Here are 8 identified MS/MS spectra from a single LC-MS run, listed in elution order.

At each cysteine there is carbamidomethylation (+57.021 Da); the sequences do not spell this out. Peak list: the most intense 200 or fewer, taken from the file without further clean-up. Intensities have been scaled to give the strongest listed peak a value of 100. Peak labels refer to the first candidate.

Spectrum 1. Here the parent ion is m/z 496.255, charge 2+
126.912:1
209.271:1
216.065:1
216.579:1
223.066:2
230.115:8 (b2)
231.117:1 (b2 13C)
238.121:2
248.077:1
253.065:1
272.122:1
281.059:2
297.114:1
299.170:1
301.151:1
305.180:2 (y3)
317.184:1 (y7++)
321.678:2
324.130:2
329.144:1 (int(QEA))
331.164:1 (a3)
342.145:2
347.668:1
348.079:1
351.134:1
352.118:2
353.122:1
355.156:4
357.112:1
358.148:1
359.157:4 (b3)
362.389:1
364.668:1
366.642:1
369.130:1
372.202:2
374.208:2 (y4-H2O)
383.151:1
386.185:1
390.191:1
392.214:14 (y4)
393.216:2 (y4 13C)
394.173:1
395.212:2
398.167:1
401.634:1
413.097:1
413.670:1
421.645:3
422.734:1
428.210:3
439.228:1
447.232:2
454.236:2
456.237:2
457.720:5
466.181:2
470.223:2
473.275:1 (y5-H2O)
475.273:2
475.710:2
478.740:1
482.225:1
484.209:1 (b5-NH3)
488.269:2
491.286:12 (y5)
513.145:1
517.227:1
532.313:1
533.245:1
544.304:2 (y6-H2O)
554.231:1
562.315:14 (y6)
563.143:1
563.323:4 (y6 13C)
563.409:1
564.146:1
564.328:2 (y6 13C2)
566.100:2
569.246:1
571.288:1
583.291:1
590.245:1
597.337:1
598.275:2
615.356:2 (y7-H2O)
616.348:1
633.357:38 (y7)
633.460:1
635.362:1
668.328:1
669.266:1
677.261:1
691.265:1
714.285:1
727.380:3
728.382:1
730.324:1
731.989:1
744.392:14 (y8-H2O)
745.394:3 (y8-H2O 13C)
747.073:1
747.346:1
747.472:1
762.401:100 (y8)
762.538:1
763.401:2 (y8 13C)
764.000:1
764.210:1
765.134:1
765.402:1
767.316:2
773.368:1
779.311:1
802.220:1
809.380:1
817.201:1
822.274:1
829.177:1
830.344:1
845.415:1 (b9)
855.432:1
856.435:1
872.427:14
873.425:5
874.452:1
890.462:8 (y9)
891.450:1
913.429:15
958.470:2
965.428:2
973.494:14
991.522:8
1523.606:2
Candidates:
1) TQEAAVSGTK, 99%
Cleavages seen: 8 of 9
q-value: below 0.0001
Order not shown by the fragments: G8-T9

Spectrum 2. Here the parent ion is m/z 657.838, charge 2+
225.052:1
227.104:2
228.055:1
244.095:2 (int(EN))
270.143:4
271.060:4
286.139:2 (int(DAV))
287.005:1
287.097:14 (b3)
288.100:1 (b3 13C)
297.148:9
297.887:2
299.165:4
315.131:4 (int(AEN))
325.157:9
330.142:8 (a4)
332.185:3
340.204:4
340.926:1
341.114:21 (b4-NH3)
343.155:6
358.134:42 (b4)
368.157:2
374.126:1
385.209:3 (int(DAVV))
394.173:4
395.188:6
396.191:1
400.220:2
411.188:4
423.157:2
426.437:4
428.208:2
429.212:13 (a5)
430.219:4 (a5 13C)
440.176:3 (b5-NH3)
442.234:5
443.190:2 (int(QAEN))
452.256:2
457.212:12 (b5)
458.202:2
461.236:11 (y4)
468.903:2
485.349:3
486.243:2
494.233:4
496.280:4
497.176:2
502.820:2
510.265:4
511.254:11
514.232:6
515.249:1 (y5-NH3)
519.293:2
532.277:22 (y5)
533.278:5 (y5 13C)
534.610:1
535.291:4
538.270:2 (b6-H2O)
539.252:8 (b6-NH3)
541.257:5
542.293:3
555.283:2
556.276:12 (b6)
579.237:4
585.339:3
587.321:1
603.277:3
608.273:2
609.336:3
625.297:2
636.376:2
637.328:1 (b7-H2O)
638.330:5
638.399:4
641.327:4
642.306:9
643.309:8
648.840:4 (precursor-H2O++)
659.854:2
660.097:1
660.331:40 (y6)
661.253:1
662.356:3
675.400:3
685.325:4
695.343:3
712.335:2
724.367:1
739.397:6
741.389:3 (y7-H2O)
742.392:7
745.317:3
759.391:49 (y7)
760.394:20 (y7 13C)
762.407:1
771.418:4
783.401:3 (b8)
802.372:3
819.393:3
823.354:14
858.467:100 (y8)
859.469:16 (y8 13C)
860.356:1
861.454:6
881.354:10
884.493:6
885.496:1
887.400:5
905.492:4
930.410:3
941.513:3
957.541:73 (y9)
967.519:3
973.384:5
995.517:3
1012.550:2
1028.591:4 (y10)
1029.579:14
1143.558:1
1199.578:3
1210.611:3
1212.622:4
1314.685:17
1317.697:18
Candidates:
1) NGDAVVVQAENAK, 99%
Cleavages seen: 7 of 12
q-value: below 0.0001
Order not shown by the fragments: N1-D3, E10-K13

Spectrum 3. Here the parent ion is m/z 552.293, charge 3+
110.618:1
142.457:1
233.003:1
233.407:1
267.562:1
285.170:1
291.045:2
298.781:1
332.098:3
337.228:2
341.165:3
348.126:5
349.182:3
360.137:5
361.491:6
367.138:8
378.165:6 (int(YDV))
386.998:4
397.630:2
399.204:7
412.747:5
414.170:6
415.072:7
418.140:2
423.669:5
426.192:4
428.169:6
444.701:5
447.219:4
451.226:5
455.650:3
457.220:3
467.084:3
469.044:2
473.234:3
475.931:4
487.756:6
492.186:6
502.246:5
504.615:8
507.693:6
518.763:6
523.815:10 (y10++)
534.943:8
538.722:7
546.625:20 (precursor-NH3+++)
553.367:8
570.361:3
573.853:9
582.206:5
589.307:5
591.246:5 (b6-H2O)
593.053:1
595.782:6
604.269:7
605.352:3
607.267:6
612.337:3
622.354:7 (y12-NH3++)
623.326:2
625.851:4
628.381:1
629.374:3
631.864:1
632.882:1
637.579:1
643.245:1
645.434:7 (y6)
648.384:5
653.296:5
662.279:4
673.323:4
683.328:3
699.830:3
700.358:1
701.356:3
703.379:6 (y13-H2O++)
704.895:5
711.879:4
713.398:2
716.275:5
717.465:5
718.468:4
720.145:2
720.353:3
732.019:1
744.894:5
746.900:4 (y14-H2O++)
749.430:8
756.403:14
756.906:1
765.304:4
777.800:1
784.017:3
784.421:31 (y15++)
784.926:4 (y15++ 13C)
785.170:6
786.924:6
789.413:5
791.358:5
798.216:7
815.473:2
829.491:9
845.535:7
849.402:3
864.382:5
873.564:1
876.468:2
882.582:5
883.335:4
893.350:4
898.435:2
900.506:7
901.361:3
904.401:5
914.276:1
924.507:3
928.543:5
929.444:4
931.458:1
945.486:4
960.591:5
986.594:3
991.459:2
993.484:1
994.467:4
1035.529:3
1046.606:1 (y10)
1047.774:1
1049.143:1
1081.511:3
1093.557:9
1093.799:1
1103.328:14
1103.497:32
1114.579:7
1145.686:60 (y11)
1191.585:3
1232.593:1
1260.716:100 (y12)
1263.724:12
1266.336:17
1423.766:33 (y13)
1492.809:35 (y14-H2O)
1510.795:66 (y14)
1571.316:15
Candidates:
1) SGSYDVSDKAKSVLAK, 90%
Cleavages seen: 7 of 15
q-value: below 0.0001
Order not shown by the fragments: S7-A10, K11-K16

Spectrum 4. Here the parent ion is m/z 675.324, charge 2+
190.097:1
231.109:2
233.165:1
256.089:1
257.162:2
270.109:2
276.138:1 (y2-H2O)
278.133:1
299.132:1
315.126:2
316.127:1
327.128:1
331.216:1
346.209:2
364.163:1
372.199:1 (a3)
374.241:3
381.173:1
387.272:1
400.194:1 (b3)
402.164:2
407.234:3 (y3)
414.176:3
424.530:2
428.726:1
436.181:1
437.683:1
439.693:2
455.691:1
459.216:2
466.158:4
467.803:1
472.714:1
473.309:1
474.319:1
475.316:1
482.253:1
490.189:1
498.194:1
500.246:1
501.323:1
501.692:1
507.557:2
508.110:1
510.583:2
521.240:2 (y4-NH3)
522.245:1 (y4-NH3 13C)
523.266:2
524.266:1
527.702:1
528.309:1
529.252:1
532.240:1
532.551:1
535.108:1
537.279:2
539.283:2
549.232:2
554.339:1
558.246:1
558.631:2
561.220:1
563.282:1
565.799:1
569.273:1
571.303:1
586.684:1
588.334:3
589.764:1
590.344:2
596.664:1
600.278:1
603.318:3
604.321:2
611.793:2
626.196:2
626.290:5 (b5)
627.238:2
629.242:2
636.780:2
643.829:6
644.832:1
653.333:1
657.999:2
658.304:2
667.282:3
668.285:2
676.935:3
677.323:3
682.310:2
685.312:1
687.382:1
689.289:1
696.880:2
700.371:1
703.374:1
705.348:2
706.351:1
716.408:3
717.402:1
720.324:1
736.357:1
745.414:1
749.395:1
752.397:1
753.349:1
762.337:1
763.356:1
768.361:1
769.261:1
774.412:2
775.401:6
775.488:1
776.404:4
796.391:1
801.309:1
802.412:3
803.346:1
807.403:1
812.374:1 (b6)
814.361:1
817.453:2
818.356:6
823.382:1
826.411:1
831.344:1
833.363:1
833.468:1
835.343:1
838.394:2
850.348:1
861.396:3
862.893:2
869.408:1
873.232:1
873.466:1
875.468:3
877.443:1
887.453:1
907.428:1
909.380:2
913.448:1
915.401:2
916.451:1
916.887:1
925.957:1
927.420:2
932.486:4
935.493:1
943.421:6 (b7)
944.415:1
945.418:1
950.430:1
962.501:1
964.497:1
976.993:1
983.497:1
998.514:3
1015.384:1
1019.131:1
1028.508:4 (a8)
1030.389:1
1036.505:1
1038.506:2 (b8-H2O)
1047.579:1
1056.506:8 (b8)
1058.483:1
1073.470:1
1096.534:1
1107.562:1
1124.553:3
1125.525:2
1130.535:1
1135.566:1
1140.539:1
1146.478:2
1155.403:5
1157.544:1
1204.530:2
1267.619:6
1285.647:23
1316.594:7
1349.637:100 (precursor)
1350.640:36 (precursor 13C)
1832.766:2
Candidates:
1) ENRPEWMIM[+15.9949]K, 90%
Cleavages seen: 5 of 9
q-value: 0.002
Order not shown by the fragments: E1-R3, P4-E5, M9-K10

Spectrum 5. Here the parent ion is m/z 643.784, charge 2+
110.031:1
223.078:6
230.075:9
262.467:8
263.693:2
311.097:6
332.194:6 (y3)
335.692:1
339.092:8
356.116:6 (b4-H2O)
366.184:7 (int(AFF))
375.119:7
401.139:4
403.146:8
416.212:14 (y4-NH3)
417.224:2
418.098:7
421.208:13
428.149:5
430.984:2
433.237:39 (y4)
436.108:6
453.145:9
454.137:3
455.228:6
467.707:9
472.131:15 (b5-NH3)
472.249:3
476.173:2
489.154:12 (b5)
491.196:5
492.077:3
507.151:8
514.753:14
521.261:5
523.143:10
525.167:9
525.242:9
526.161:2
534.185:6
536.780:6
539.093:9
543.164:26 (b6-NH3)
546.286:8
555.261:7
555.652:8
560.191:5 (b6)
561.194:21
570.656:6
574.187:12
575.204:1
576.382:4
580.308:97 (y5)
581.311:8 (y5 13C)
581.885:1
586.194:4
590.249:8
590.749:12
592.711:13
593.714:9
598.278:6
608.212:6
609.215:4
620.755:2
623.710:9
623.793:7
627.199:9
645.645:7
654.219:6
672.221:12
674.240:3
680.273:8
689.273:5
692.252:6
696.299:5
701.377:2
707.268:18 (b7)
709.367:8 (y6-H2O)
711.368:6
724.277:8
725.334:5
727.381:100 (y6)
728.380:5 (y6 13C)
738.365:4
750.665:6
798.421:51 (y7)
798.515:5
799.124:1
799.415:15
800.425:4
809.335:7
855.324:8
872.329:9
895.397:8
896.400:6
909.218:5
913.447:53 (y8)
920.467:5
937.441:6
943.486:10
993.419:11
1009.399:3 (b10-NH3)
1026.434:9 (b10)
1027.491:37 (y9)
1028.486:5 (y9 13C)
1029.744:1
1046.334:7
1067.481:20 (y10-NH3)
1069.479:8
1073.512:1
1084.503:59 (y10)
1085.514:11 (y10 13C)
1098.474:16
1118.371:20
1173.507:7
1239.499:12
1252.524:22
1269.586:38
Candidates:
1) DSGNDAFFTANK, 99%
Cleavages seen: 9 of 11
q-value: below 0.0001
Order not shown by the fragments: D1-S2, N11-K12

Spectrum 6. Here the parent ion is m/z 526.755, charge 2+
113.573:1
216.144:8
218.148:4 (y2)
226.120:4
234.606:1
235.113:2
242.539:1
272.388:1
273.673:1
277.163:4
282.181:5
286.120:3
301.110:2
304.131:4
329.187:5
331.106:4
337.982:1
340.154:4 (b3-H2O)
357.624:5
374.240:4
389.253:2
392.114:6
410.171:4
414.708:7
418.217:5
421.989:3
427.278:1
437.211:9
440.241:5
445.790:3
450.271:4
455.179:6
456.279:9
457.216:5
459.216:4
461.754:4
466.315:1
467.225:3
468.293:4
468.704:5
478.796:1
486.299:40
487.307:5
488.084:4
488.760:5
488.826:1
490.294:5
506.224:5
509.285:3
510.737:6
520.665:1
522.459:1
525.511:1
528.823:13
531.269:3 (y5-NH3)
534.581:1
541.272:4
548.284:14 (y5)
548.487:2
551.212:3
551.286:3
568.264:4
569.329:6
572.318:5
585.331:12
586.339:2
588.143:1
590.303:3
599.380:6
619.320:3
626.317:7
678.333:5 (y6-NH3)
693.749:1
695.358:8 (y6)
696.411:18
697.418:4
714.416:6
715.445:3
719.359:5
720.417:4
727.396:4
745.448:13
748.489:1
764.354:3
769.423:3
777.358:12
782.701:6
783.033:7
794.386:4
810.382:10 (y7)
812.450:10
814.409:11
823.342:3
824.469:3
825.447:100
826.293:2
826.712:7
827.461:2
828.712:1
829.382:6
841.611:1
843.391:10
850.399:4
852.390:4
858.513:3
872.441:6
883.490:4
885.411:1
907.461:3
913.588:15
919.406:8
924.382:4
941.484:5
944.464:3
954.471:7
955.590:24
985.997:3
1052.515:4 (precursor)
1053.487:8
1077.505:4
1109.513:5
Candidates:
1) ELDFMQAAK, 90%
Cleavages seen: 4 of 8
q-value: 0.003
Order not shown by the fragments: E1-L2, M5-A7, A8-K9

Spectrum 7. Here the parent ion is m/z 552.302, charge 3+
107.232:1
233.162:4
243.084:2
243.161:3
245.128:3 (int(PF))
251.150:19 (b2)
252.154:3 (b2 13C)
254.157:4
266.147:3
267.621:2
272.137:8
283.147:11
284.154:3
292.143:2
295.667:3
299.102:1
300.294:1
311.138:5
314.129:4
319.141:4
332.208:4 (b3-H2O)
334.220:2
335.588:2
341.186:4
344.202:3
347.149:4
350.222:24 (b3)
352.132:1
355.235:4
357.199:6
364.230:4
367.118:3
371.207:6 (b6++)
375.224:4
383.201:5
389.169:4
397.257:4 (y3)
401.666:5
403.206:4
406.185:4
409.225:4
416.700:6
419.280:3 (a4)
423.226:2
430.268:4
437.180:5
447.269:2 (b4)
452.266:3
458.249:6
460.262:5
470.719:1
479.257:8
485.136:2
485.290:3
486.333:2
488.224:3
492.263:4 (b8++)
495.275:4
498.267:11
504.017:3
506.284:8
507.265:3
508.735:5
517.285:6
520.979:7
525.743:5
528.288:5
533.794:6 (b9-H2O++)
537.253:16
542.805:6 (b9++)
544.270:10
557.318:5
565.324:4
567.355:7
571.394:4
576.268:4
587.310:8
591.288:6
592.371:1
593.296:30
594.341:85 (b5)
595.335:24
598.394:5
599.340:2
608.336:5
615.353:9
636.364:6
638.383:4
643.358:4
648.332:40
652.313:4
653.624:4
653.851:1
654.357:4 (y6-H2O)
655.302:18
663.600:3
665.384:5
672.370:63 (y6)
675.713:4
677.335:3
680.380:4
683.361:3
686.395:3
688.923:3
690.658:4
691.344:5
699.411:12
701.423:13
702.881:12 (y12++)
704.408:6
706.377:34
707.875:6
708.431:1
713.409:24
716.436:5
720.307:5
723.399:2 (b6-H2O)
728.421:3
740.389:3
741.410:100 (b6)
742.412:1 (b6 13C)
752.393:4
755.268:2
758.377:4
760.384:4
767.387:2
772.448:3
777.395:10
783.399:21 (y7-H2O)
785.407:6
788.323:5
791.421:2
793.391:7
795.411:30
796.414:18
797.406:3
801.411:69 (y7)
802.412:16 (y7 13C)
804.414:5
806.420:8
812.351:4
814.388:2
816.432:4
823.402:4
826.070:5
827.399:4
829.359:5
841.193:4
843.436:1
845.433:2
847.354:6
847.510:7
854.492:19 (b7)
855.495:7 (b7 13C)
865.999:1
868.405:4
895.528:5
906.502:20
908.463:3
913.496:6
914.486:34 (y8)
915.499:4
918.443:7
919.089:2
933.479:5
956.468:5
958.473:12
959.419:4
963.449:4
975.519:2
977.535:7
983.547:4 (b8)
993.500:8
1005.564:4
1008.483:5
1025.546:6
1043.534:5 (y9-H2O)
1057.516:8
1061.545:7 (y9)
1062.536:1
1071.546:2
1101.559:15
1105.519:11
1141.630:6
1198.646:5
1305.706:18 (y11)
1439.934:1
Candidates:
1) HLVPFFIETSSLHK, 99%
Cleavages seen: 9 of 13
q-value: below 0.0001
Order not shown by the fragments: H1-L2, L12-K14

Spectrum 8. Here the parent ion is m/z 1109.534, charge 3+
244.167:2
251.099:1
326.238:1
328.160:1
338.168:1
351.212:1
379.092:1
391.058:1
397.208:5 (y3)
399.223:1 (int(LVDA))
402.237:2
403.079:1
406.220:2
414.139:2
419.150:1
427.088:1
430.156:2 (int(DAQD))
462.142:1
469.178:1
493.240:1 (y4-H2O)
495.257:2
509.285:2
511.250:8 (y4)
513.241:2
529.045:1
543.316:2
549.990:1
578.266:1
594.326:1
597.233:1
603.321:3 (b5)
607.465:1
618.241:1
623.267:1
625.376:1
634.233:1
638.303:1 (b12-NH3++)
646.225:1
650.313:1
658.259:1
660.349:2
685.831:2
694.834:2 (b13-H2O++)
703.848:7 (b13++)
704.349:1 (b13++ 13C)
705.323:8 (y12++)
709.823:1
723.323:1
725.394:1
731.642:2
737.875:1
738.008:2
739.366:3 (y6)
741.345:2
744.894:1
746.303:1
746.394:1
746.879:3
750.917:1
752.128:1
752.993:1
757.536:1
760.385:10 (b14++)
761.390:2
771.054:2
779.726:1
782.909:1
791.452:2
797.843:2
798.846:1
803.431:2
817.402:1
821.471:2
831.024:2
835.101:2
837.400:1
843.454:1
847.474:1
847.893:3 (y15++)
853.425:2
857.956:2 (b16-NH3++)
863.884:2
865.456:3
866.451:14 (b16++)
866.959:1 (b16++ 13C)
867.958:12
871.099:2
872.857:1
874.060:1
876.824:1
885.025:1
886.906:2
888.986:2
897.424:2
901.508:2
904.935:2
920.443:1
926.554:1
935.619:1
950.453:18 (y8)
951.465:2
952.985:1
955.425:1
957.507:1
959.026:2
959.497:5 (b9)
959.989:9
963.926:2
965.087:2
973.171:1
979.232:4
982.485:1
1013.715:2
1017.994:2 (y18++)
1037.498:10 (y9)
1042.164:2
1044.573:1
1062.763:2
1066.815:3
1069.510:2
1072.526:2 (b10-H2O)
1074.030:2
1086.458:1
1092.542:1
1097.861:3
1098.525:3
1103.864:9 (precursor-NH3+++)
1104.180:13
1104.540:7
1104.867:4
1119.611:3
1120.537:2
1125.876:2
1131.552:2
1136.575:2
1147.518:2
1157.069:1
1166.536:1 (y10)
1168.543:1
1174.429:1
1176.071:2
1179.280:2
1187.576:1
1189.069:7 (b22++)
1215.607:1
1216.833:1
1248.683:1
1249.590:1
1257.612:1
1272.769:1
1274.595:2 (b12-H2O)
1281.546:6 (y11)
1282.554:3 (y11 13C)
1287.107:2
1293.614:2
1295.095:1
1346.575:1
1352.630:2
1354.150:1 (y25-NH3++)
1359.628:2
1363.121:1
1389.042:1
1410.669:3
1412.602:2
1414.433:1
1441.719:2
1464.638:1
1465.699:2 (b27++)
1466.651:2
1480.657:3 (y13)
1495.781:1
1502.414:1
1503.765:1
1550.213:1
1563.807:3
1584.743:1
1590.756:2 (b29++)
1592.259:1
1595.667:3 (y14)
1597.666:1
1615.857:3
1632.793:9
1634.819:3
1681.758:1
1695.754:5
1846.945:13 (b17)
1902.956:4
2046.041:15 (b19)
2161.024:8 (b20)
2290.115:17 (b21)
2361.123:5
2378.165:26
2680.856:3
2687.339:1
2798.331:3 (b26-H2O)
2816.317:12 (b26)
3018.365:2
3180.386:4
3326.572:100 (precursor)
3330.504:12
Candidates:
1) ADLFRPSTAMTTNILVDAQDESPNDLNSYK, 99%
Cleavages seen: 17 of 29
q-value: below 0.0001
Order not shown by the fragments: A1-R5, P6-A9, M10-T12, P23-N24, D25-L26, S28-Y29

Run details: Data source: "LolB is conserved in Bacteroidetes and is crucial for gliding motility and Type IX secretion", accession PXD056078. This sample is of Flavobacterium johnsoniae origin. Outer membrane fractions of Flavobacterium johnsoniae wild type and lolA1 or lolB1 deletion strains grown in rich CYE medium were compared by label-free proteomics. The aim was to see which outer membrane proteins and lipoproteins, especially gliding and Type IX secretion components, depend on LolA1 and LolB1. Membranes pelleted by ultracentrifugation, inner membrane solubilized with N-lauroylsarcosine; FASP trypsin digestion; nanoElute2 60 min gradient, C18 25 cm column; timsTOF Pro PASEF; PEAKS label-free quantification. Proteolytic enzyme: trypsin. Instrument for these spectra: timsTOF Pro.